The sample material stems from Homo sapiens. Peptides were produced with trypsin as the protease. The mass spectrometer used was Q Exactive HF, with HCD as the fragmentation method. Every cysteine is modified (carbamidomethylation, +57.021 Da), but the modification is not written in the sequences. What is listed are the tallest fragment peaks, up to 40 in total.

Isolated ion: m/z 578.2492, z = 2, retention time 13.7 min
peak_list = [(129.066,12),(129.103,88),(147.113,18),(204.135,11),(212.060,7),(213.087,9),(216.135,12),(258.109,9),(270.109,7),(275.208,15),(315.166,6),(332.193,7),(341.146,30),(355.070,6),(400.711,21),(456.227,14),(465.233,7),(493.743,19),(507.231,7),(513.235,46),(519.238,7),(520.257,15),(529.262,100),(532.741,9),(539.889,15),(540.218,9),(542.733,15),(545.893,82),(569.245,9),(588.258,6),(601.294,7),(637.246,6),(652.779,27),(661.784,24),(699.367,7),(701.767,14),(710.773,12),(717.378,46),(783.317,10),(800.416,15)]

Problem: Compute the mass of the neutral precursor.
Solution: 1154.484 Da; that is (m/z − 1.00728) times 2.

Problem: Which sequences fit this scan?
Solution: AGET[+79.9663]PSEEKK 99%

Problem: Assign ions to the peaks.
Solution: {"y1 +K": 147.113, "y2 +K": 275.208, "y6": 717.378, "y9++ +GET[+79.9663]": 542.733, "b2 +AG": 129.066, "b3 +E": 258.109, "y1-H2O": 129.103, "y6-H2O": 699.367, "y7-H3PO4": 800.416, "y7-H3PO4++": 400.711, "y8-H3PO4++": 465.233, "y9-H3PO4++": 493.743, "b4-H3PO4": 341.146, "b8-H3PO4": 783.317, "prec-H3PO4++": 529.262, "prec-H2O++": 569.245}

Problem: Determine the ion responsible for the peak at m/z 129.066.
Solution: m/z 129.066 corresponds to b2, i.e. the first 2 residues (AG), charge 1+.

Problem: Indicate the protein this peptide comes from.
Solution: Neuromodulin (GAP43, P17677), residues 104 to 113.